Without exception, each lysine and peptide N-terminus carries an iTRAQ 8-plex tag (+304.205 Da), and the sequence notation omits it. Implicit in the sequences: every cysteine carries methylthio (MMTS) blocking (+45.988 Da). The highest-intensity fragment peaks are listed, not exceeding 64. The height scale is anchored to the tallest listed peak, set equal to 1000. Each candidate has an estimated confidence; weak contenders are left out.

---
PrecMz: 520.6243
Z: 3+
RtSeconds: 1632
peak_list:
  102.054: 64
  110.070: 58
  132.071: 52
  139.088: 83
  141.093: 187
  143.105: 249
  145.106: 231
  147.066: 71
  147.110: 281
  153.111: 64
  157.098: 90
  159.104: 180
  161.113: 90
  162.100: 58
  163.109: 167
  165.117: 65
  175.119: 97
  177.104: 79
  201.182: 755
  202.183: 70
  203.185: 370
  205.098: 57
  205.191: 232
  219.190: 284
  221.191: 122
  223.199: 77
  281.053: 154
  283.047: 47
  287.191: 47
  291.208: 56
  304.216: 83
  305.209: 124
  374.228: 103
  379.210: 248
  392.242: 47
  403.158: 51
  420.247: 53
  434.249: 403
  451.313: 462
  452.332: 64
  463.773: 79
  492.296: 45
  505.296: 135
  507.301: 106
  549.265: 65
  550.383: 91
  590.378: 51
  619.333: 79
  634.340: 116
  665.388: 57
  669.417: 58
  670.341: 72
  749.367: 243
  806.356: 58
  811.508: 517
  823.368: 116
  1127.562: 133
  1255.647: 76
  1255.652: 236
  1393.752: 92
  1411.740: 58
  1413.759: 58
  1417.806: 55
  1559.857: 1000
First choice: EAEDGFRK
Match confidence: near certain
Alternatives: -
Mods: only the fixed ones
Elemental formula: C54[13C]14H110N18[15N]2O21
Matched intensity: 22%
Bonds covered: 6 of 7
Residues whose order the peaks leave open: G5-F6
Matched peaks: 451.313 y1, 304.216 y2 2+, 811.508 y4, 463.773 y5 2+, 434.249 b1, 505.296 b2, 634.340 b3, 749.367 b4, 102.054 immonium E

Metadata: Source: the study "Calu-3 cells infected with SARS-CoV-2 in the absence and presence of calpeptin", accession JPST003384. Sample source (organism): Homo sapiens. enzyme=trypsin. The data come from TripleTOF 5600.